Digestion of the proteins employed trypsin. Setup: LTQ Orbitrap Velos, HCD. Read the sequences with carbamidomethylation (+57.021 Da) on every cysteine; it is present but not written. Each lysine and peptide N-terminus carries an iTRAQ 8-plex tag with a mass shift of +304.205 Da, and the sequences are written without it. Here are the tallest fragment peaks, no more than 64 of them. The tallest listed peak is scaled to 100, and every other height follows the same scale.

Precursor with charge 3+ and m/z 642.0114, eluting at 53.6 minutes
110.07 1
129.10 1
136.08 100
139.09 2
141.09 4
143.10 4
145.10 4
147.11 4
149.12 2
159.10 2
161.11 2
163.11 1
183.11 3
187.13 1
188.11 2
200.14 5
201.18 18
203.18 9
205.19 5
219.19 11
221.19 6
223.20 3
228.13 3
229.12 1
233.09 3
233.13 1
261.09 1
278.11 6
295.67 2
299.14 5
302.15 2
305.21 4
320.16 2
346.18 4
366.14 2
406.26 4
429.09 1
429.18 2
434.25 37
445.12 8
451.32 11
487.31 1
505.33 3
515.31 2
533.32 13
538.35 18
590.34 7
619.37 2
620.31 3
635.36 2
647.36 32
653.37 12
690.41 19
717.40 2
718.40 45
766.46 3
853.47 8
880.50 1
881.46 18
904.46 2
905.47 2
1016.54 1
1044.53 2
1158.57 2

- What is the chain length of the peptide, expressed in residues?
  Length: 12 residues.

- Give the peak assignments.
  m/z 136.08: immonium Y
m/z 200.14: internal-NL-CO
m/z 228.13: internal-NL
m/z 229.12: internal-LD
m/z 278.11: internal-YN
m/z 305.21: tag ion
m/z 406.26: a1
m/z 434.25: b1
m/z 451.32: y1
m/z 515.31: b2-H2O
m/z 533.32: b2
m/z 538.35: y2
m/z 590.34: b3
m/z 619.37: a4
m/z 635.36: y3-H2O
m/z 647.36: b4
m/z 653.37: y3
m/z 690.41: a5
m/z 718.40: b5
m/z 766.46: y4
m/z 853.47: a6
m/z 880.50: y5
m/z 881.46: b6
m/z 1016.54: a7
m/z 1044.53: b7
m/z 1158.57: b8

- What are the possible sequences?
  * EVGGAYYNLDSK (almost certain, 99%)